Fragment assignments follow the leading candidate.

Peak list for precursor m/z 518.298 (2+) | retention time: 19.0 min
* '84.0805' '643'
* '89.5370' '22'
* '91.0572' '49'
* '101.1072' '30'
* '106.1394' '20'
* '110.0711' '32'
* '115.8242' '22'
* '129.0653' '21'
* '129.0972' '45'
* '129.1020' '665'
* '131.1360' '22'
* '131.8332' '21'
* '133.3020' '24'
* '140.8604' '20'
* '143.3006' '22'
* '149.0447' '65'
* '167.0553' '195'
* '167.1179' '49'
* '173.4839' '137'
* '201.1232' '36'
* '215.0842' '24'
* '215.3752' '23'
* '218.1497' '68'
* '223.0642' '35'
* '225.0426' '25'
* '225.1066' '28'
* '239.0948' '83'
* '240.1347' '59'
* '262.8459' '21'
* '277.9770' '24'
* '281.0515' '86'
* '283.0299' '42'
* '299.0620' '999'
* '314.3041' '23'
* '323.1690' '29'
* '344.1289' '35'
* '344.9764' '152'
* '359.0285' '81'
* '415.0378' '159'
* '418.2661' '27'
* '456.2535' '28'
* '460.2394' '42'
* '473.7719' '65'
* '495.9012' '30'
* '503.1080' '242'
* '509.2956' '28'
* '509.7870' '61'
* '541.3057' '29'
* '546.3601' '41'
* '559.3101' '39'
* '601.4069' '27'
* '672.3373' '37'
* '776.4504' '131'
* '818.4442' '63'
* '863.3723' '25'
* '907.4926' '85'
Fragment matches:
m/z 218.1497: y2
m/z 418.2661: y4
m/z 546.3601: y5
m/z 776.4504: y7
m/z 907.4926: y8
m/z 818.4442: b7
m/z 473.7719: b8^2
m/z 201.1232: y2-NH3
m/z 101.1072: a1
m/z 509.2956: precursor-H2O^2
m/z 509.7870: precursor-NH3^2
m/z 84.0805: imm. K-NH3
Rank 1: KMTEKTVKA, 90%
Modified residues: none | Molecular formula: C44H82N12O14S | Theoretical neutral mass: 1034.5794 Da | Bonds covered: 6 of 8

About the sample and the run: The material is from Homo sapiens. Recorded for this sample: run type: fraction series; strain: SK-N-MC expressing HLA-A*02:01; material: cells; health: Ewing sarcoma; treatment: interferon gamma; dose: 100 IU/mL; time: 24 h; extract: HLA class I peptides (bb7.2 immunoprecipitation); fraction: 7. The peptides were analyzed without enzymatic digestion. Fragment spectra were generated by HCD and measured on Orbitrap Fusion.